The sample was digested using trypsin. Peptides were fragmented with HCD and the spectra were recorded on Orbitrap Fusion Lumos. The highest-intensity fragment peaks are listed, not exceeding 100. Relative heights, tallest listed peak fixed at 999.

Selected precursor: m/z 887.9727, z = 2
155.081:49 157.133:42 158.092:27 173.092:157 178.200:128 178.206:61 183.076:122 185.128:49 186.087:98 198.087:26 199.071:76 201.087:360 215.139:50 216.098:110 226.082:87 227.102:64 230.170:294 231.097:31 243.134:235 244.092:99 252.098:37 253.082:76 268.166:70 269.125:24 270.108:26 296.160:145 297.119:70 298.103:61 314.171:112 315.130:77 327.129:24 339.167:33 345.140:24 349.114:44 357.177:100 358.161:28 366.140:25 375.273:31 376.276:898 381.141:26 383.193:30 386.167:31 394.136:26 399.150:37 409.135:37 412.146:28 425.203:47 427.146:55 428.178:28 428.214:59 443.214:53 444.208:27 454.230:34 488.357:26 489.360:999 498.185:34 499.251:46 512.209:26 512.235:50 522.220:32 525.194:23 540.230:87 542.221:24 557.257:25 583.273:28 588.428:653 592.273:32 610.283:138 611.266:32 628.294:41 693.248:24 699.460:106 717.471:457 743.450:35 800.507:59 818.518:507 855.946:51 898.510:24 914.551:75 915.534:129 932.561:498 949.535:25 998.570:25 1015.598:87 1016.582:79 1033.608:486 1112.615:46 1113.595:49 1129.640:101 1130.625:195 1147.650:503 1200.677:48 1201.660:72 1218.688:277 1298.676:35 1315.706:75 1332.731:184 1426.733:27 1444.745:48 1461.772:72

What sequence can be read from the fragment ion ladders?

The precursor at m/z 887.9727, charge 2+, has a neutral mass of 1773.931 Da.

From the C-terminus, the y series, with water plus one proton (19.018) as its origin:
y1 376.276: +357.258 = K(+229.16)
y2 489.360: +113.084 = L/I
y3 588.428: +99.068 = V
y4 717.471: +129.043 = E
y5 818.518: +101.047 = T
y6 932.561: +114.043 = N
y7 1033.608: +101.047 = T
y8 1147.650: +114.042 = N
y9 1218.688: +71.038 = A
y10 1332.731: +114.043 = N
y11 1461.772: +129.041 = E
What is left from the last y ion to MH+: 313.17 = residues left unassigned

b ladder as read from the N-terminus, with a proton (1.007) as the base:
b2 201.087: +200.080 = possibly A + E (order not shown)
b3 314.171: +113.084 = L/I
b4 443.214: +129.043 = E
b5 557.257: +114.043 = N
b6 628.294: +71.037 = A

These singly charged ions give only part of the sequence: {200.080}LENANTNTEVLK[+229.1629]. Leu and Ile weigh the same, so both are written L.

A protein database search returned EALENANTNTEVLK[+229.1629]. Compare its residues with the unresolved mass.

Gap 200.080 -> EA (200.080)
Its calculated mass is 1773.931 Da, and the precursor gives 1773.931.

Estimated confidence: confident
Ion assignments: int(AL-28) at 157.133 | int(NA-28) at 158.092 | a2 at 173.092 | b2-18 at 183.076 | int(AL) at 185.128 | int(NA) at 186.087 | int(NT-18) at 198.087 | b2 at 201.087 | int(LE-28) at 215.139 | int(NT) at 216.098 | int(EN-18) at 226.082 | tag ion at 230.170 | int(TE) at 231.097 | int(LE) at 243.134 | int(EN) at 244.092 | b3-18 at 296.160 | int(ENA-18) at 297.119 | b3 at 314.171 | int(ENA) at 315.130 | int(NTE-18) at 327.129 | int(LEN-18) at 339.167 | int(NTE) at 345.140 | int(LEN) at 357.177 | y1 at 376.276 | b4-18 at 425.203 | int(ALEN) at 428.214 | b4 at 443.214 | int(NTEV) at 444.208 | y2 at 489.360 | b5-17 at 540.230 | b5 at 557.257 | y3 at 588.428 | b6-18 at 610.283 | b6-17 at 611.266 | b6 at 628.294 | y4-18 at 699.460 | y4 at 717.471 | y5-18 at 800.507 | y5 at 818.518 | y6-18 at 914.551 | y6-17 at 915.534 | y6 at 932.561 | y7-18 at 1015.598 | y7-17 at 1016.582 | y7 at 1033.608 | y8-18 at 1129.640 | y8-17 at 1130.625 | y8 at 1147.650 | y9-18 at 1200.677 | y9-17 at 1201.660 | y9 at 1218.688 | y10-17 at 1315.706 | y10 at 1332.731 | y11-17 at 1444.745 | y11 at 1461.772